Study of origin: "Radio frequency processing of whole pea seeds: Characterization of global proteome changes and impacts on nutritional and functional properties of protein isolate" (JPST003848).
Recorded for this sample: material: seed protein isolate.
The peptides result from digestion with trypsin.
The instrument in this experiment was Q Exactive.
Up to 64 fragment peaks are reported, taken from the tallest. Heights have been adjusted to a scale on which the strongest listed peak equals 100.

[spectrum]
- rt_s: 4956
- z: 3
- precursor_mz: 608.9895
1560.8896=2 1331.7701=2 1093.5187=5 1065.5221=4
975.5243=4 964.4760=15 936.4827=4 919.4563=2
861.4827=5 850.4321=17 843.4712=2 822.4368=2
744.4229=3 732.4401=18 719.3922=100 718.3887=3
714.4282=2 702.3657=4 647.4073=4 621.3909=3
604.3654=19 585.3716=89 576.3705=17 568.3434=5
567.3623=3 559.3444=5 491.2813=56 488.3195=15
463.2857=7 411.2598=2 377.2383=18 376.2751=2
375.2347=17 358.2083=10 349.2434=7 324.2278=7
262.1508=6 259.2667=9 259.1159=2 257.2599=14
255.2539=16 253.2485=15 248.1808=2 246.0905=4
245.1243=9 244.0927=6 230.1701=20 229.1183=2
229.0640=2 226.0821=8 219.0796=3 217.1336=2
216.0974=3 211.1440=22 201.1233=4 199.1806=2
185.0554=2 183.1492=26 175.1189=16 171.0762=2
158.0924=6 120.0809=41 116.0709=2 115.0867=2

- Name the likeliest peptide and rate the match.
  (+229.16)-FNIDMNEFPILSR
Confidence: confident, 99%

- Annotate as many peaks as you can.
  120.0809 → imm(F)
158.0924 → y1-NH3
175.1189 → y1
183.1492 → int PI-CO
201.1233 → int LS
211.1440 → int PI
216.0974 → int NE-CO
226.0821 → int NE-H2O
229.1183 → int ID
230.1701 → whole tag
244.0927 → int NE
245.1243 → y2-NH3
246.0905 → int MN
262.1508 → y2
324.2278 → int PIL
349.2434 → a1
358.2083 → y3-NH3
375.2347 → y3
377.2383 → b1
411.2598 → int PILS
463.2857 → a2
488.3195 → y4
491.2813 → b2
567.3623 → y5-H2O
568.3434 → y5-NH3
576.3705 → a3
585.3716 → y5
604.3654 → b3
702.3657 → b4-NH3
714.4282 → y6-H2O
719.3922 → b4
732.4401 → y6
822.4368 → a5
843.4712 → y7-H2O
850.4321 → b5
861.4827 → y7
936.4827 → a6
964.4760 → b6
975.5243 → y8
1065.5221 → a7
1093.5187 → b7